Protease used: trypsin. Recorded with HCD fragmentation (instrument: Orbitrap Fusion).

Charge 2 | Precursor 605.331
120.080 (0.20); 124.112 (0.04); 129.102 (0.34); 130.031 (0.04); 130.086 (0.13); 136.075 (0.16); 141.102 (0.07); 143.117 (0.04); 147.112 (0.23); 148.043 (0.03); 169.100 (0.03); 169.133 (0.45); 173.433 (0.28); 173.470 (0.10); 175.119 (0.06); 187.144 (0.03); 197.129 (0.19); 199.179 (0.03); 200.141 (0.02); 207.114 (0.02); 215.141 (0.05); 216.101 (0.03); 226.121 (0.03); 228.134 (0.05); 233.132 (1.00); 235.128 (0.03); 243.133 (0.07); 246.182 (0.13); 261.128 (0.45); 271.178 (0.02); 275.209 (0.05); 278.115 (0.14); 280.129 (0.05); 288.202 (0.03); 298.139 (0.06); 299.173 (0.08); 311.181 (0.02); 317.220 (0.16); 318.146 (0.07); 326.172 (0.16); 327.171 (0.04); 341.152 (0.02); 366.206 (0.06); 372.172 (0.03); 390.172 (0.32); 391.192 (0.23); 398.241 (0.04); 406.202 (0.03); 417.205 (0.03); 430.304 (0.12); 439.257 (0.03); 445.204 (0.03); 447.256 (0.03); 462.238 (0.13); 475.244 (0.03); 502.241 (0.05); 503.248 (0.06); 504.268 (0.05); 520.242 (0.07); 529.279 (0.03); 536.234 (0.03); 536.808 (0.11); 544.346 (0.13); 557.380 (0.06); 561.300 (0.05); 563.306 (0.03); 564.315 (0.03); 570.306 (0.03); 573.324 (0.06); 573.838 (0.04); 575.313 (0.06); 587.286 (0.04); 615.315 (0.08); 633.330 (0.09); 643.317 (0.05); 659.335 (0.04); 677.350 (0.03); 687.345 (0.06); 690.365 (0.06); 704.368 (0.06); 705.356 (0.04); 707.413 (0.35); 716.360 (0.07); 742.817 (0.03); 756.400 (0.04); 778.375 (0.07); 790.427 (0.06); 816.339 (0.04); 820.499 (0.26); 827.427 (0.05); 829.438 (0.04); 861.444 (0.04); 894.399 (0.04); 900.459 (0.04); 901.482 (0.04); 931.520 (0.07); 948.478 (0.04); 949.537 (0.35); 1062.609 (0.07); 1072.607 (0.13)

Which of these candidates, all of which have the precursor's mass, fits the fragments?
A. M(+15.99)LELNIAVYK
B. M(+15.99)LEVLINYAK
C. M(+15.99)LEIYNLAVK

Choice C (M(+15.99)LEIYNLAVK). The b and y ion matches total 8 for A, 7 for B and 12 for C.

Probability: 99%
Marked peaks: 147.112 -> y1+, 246.182 -> y2+, 317.220 -> y3+, 430.304 -> y4+, 544.346 -> y5+, 707.413 -> y6+, 820.499 -> y7+, 949.537 -> y8+, 1062.609 -> y9+, 261.128 -> b2+, 390.172 -> b3+, 503.248 -> b4+, 129.102 -> y1-H2O+, 130.086 -> y1-NH3+, 931.520 -> y8-H2O+, 197.129 -> b2-CH4SO+, 326.172 -> b3-CH4SO+, 439.257 -> b4-CH4SO+, 716.360 -> b6-CH4SO+, 233.132 -> a2+, 200.141 -> int NL-CO, 215.141 -> int LE-CO, 228.134 -> int NL, 243.133 -> int LE, 278.115 -> int YN, 299.173 -> int NLA, 398.241 -> int NLAV, 462.238 -> int YNLA, 520.242 -> int EIYN, 136.075 -> immonium Y